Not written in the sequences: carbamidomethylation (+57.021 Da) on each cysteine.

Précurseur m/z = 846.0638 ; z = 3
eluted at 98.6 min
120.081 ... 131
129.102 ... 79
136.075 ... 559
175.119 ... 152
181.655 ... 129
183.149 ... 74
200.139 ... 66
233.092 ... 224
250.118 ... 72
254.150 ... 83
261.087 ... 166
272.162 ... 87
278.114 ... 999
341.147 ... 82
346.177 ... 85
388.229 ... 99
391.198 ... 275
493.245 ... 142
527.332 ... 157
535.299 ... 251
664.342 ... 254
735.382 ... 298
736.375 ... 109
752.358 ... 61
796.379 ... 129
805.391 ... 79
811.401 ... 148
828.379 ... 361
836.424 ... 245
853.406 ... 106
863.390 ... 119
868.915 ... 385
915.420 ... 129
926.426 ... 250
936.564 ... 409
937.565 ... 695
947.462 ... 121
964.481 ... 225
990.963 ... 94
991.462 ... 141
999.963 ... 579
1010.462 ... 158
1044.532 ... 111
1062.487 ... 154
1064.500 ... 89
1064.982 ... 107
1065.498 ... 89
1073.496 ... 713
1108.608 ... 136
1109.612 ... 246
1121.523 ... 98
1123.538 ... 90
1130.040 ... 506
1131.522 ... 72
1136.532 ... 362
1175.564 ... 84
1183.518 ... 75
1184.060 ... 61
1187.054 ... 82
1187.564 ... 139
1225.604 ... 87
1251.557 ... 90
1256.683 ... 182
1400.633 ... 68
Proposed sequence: YNLFFDDRTLDGDQTAEFGGVR (prob. 99%)
Mods: none | Formula: C112H162N30O38 | Calculated mass: 2535.1666 Da | Precursor error: +1.2 ppm | Share of listed intensity explained: 62% | Protein match: Protein Rv2204c (Rv2204c, P9WMN5) | Position in protein: 52-73 | Species: Mycobacterium tuberculosis | Observed mass: 2535.170 Da | Order not shown by the fragments: R8-L10, G12-D13, G19-V21
Identified fragments:
120.081,imm(F)
136.075,imm(Y)
175.119,y1
250.118,a2
261.087,b2-NH3
278.114,b2
388.229,y4
391.198,b3
535.299,y5
664.342,y6
735.382,y7
811.401,y15(2+)
836.424,y8
868.915,y16(2+)
926.426,y17(2+)
947.462,y9-NH3
964.481,y9
990.963,y18-H2O(2+)
991.462,y18-H2O(2+) iso1
999.963,y18(2+)
1062.487,y10-NH3
1064.500,y19-H2O(2+)
1064.982,y19-NH3(2+)
1073.496,y19(2+)
1121.523,y20-NH3(2+)
1130.040,y20(2+)
1136.532,y11
1187.054,y21(2+)
1187.564,y21(2+) iso1
1251.557,y12

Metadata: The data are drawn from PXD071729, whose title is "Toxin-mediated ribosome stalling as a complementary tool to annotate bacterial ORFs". In terms of species, the sample is from Mycobacterium tuberculosis H37Rv. Protein cleavage by trypsin. The data come from Orbitrap Eclipse.